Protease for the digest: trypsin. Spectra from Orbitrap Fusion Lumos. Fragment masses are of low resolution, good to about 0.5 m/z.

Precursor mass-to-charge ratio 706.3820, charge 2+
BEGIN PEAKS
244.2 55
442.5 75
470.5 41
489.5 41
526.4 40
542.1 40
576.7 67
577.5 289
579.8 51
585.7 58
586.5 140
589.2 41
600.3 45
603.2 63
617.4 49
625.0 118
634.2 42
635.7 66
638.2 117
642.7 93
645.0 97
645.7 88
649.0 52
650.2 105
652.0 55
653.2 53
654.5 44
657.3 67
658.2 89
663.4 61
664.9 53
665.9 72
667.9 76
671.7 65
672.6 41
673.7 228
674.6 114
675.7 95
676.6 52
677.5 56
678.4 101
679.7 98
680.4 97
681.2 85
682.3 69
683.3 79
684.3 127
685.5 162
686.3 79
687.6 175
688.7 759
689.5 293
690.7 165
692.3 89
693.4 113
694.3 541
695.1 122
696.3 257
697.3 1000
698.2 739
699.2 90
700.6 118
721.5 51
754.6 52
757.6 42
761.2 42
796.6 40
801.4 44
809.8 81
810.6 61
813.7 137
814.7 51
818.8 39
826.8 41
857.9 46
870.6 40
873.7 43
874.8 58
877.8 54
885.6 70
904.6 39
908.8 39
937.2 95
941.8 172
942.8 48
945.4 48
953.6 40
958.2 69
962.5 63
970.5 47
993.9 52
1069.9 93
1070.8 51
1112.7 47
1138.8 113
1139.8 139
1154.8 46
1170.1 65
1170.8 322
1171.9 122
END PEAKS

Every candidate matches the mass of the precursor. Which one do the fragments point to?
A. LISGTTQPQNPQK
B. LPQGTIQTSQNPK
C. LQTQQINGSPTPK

C (LQTQQINGSPTPK). Ion types: b and y; matched: 2 for A, 3 for B and 12 for C.

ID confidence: confident
Identified fragments:
parent-H2O++ 697.3
y11 1170.8
y9 941.8
y6 586.5
y8 813.7
y11 isotope 1171.9
y7 700.6
y12++ 650.2
y4 442.5
y8 isotope 814.7
y9 isotope 942.8
b7 826.8
y8-NH3 796.6
b9-NH3 953.6